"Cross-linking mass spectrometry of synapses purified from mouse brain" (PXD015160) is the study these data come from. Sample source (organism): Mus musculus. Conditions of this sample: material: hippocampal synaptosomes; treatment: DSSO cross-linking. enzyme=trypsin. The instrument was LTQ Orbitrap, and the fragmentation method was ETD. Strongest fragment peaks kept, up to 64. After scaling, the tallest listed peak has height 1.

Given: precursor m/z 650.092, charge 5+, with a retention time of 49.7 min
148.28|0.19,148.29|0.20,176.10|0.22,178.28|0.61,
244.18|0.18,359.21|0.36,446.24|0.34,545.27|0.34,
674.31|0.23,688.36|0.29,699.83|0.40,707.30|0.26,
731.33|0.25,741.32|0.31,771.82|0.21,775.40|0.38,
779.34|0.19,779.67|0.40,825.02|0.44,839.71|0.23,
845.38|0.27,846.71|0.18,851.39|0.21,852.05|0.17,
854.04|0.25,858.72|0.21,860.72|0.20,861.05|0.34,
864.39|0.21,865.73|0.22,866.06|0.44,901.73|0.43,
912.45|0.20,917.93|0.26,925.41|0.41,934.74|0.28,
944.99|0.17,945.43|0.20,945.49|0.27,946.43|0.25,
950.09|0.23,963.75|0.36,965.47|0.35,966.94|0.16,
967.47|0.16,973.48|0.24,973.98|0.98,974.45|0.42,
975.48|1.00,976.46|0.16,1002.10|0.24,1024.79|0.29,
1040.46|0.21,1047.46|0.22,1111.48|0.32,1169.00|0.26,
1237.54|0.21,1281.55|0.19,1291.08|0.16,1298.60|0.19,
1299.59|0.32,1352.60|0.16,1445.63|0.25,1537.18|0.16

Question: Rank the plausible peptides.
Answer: SAQPSGEGNTTNHDEGHLM[+15.9949]PQNHSLESDLK
P(correct): 99%
Other candidates: none in contention

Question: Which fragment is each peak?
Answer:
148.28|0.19 none,148.29|0.20 none,176.10|0.22 c2,178.28|0.61 none,
244.18|0.18 z2,359.21|0.36 z3,446.24|0.34 z4,545.27|0.34 c6,
674.31|0.23 c7,688.36|0.29 z6,699.83|0.40 z12²⁺,707.30|0.26 c14²⁺,
731.33|0.25 c8,741.32|0.31 c21³⁺,771.82|0.21 c15²⁺,775.40|0.38 z7,
779.34|0.19 c22³⁺,779.67|0.40 c22³⁺ isotope,825.02|0.44 c23³⁺,839.71|0.23 z22³⁺,
845.38|0.27 c9,846.71|0.18 none,851.39|0.21 none,852.05|0.17 none,
854.04|0.25 c24³⁺,858.72|0.21 z23³⁺,860.72|0.20 none,861.05|0.34 none,
864.39|0.21 none,865.73|0.22 none,866.06|0.44 none,901.73|0.43 z24³⁺,
912.45|0.20 z8,917.93|0.26 z16²⁺,925.41|0.41 c18²⁺,934.74|0.28 c26³⁺,
944.99|0.17 none,945.43|0.20 none,945.49|0.27 none,946.43|0.25 c10,
950.09|0.23 none,963.75|0.36 c27³⁺,965.47|0.35 none,966.94|0.16 none,
967.47|0.16 none,973.48|0.24 none,973.98|0.98 none,974.45|0.42 none,
975.48|1.00 none,976.46|0.16 none,1002.10|0.24 c28³⁺,1024.79|0.29 z28³⁺,
1040.46|0.21 none,1047.46|0.22 c11,1111.48|0.32 c21²⁺,1169.00|0.26 none,
1237.54|0.21 none,1281.55|0.19 none,1291.08|0.16 none,1298.60|0.19 none,
1299.59|0.32 none,1352.60|0.16 none,1445.63|0.25 none,1537.18|0.16 none

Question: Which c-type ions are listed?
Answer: c2, c6, c7, c8, c9, c10, c11, c14, c15, c18, c21, c22, c23, c24, c26, c27 and c28.

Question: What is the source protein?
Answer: ATPase PAAT (Paat, Q9D2Q3), residues 279 to 308; it is shared, with other genes numbering 1.